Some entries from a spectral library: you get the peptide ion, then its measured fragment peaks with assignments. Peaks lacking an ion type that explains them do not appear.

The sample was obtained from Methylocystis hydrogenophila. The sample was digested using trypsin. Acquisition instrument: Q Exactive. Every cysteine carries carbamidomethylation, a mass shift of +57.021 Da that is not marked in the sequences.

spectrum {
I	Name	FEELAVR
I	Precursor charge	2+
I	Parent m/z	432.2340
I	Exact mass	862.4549
m/z (Th);intensity;Annotation
72.08;0.42;immonium V
84.04;0.07;immonium E-H2O
86.10;0.87;immonium L/I
102.06;0.10;immonium E
120.08;1.00;immonium F
143.12;0.20;int AV-CO
158.09;0.03;y1-NH3
171.11;0.06;int AV
175.12;0.23;y1
249.12;0.37;a2
274.19;0.04;y2
277.12;0.16;b2
328.20;0.03;y3-NH3
345.22;0.14;y3
406.16;0.03;b3
458.31;0.15;y4
569.34;0.02;y5-H2O
587.35;0.43;y5
698.39;0.03;y6-H2O
716.40;0.15;y6
}
Match probability: 99%

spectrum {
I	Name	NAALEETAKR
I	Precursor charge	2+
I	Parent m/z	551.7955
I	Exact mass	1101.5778
m/z (Th);intensity;Annotation
86.10;0.20;immonium L/I
87.06;0.08;a1
157.13;0.10;int AL-CO
158.09;0.72;a2
169.06;0.04;b2-NH3
175.12;0.43;y1
185.13;0.07;int AL
186.09;1.00;b2
229.13;0.18;a3
239.11;0.06;b3-H2O
240.10;0.17;b3-NH3
243.13;0.03;int LE
257.12;0.70;b3
367.20;0.08;y6++
370.21;0.08;b4
374.25;0.04;y3
423.74;0.17;y7++
459.26;0.38;y8++
475.30;0.20;y4
494.77;0.21;y9++
543.29;0.15;precursor-NH3++
604.34;0.34;y5
733.38;0.86;y6
846.47;0.91;y7
917.51;0.77;y8
}
Match probability: 99%

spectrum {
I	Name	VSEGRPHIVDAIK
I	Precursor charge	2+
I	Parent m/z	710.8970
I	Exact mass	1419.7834
m/z (Th);intensity;Annotation
110.07;0.18;immonium H
129.10;0.33;y1-H2O
130.09;0.21;y1-NH3
147.11;0.44;y1
159.11;0.02;a2
169.10;0.10;b2-H2O
187.11;0.02;b2
260.20;0.22;y2
286.14;0.03;int VDA
331.23;0.22;y3
382.20;0.10;b7++
438.74;0.18;b8++
446.26;0.09;y4
488.27;0.07;b9++
501.28;0.02;a5
529.27;0.12;b5
545.33;0.06;y5
545.79;0.70;b10++
553.33;0.12;y10++
581.30;1.00;b11++
617.85;0.03;y11++
637.84;0.18;b12++
661.36;0.08;y12++
701.89;0.13;precursor-H2O++
702.40;0.15;precursor-NH3++
763.39;0.10;b7
848.47;0.06;a8
876.47;0.10;b8
892.53;0.10;y8
975.54;0.11;b9
1090.56;0.34;b10
1161.60;0.24;b11
1246.69;0.11;a12
1274.68;0.16;b12
}
Match probability: 99%

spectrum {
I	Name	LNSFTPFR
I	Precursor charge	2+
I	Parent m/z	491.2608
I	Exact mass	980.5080
m/z (Th);intensity;Annotation
70.07;0.89;immonium P
86.10;1.00;immonium L/I
87.06;0.03;immonium N
120.08;0.55;immonium F
175.12;0.23;y1
200.14;0.08;a2
202.08;0.02;int NS
211.11;0.11;b2-NH3
228.13;0.21;b2
297.15;0.06;b3-H2O
298.14;0.02;b3-NH3
315.17;0.06;b3
368.69;0.04;y6-H2O++
402.21;0.07;y3-NH3
419.24;0.25;y3
425.71;0.04;y7-H2O++
520.29;0.26;y4
667.36;0.14;y5
754.39;0.55;y6
850.42;0.04;y7-H2O
851.41;0.06;y7-NH3
868.44;0.16;y7
}
Match probability: 99%

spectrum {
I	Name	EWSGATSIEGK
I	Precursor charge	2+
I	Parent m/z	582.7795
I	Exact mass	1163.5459
m/z (Th);intensity;Annotation
84.05;0.09;immonium E-H2O
84.08;0.18;immonium K-NH3
86.10;0.29;immonium L/I
102.06;0.08;a1
117.07;0.04;int SG-CO
129.10;0.28;y1-H2O
130.09;0.10;y1-NH3
145.06;0.13;int SG
147.11;0.19;y1
159.09;0.15;immonium W
171.08;0.08;int TS-H2O
173.09;0.06;int AT
186.12;0.06;y2-H2O
189.09;0.05;int TS
201.12;0.06;int SI
204.13;0.43;y2
216.10;0.08;int SGA
288.13;0.54;a2
298.12;0.52;b2-H2O
315.17;0.20;y3-H2O
316.13;0.13;b2
317.15;0.06;int SGAT
333.18;0.30;y3
372.70;0.07;y8-H2O++
385.15;0.09;b3-H2O
416.21;0.11;y9-H2O++
442.17;0.15;b4-H2O
446.26;0.15;y4
513.21;0.07;b5-H2O
533.29;0.33;y5
634.34;0.59;y6
705.38;0.27;y7
744.39;0.05;y8-H2O
762.40;0.52;y8
831.42;0.10;y9-H2O
849.43;1.00;y9
}
Match probability: 99%